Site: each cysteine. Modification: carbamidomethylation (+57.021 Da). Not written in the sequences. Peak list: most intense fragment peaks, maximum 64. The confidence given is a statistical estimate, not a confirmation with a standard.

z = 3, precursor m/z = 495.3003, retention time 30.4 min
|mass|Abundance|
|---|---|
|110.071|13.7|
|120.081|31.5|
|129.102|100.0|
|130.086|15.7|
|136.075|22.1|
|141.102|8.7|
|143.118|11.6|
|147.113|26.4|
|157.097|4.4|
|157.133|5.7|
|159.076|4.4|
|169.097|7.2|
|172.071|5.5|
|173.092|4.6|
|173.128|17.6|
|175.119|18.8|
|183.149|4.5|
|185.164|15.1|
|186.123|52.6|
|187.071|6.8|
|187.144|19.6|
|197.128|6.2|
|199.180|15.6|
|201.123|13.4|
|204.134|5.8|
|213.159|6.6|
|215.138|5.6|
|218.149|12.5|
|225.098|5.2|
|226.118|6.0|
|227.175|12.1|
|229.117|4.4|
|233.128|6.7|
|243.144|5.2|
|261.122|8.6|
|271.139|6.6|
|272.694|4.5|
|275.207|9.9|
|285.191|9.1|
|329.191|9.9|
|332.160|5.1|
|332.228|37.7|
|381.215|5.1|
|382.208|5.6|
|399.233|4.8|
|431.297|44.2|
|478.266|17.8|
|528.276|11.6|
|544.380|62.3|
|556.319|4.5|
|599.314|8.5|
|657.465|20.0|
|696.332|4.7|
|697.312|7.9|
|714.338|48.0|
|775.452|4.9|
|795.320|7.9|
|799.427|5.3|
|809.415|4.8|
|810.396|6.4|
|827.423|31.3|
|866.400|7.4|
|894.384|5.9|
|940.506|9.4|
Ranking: {"KNGVEADLILVGKK": "99%"}
Modifications: none | Elemental formula: C66H118N18O20 | Bonds covered: 11 of 13 | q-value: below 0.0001 | Organism: Phaeodactylum tricornutum | Order taken from the database: K1-N2, G3-V4
Interpreted peaks:
y1	147.113
y2	275.207
y3	332.228
y4	431.297
y5	544.380
y5^2+	272.694
y6	657.465
b2	243.144
b4	399.233
b5	528.276
b6	599.314
b7	714.338
b8	827.423
b9	940.506
y1-18	129.102
y1-17	130.086
b2-17	226.118
b4-17	382.208
b7-18	696.332
b7-17	697.312
b8-18	809.415
b8-17	810.396
a8	799.427
int. GV	157.097
int. AD-28	159.076
int. NG	172.071
int. LV-28	185.164
int. GK	186.123
int. AD	187.071
int. LI-28	199.180
int. VE-28	201.123
int. LV	213.159
int. LI	227.175
int. VE	229.117
int. NGV	271.139
int. VGK	285.191

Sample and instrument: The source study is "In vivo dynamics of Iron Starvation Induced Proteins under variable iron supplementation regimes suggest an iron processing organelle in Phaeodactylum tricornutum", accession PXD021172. Source species: Phaeodactylum tricornutum. For digestion, trypsin was used. Instrument | Q Exactive Plus.